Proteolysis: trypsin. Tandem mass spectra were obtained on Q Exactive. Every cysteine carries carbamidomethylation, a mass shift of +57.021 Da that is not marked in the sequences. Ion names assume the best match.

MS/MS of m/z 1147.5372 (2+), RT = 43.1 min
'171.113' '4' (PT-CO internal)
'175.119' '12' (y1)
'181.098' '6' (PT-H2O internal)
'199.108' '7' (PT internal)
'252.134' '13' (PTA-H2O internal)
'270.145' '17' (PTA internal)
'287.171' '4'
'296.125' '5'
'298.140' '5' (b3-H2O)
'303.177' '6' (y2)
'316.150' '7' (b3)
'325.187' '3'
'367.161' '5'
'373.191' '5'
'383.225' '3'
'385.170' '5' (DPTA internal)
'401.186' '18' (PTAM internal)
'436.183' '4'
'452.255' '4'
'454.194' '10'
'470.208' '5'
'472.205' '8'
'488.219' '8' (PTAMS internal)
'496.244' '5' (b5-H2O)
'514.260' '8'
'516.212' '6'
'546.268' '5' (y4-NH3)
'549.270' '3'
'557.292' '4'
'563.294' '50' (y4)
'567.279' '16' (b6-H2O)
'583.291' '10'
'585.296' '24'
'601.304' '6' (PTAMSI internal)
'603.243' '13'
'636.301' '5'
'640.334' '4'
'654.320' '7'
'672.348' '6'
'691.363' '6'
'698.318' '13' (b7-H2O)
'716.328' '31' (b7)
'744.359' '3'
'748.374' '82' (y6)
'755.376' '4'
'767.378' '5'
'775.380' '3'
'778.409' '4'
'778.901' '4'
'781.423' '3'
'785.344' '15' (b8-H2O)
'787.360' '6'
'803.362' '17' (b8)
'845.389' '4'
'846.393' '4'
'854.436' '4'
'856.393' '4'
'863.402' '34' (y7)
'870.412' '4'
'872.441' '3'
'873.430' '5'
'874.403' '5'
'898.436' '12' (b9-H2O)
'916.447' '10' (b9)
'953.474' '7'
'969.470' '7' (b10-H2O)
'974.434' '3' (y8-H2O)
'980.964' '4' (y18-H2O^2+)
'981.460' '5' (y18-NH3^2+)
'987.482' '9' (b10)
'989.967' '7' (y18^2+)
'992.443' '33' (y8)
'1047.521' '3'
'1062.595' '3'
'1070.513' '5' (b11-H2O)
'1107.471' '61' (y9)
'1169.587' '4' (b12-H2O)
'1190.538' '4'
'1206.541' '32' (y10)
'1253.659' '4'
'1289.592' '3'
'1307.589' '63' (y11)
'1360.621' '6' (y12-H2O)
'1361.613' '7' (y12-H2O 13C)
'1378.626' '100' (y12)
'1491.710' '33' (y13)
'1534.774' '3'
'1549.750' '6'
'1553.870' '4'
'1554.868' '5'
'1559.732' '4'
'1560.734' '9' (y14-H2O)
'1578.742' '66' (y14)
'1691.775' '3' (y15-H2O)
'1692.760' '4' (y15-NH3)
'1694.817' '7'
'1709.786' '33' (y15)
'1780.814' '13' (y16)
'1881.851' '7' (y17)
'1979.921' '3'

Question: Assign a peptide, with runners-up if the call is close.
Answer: LSDPTAMSIATVDEN(deam)GQPYQR, 0.99

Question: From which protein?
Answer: Pyridoxine/pyridoxamine 5'-phosphate oxidase (pdxH, Q7N3W5), residues 46 to 66.

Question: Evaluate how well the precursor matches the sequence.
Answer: The error is +2.9 ppm, given a calculated m/z of 1147.5339.

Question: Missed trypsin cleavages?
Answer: Count: 0.

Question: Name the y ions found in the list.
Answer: y1, y2, y4, y6, y7, y8, y9, y10, y11, y12, y13, y14, y15, y16, y17 and y18.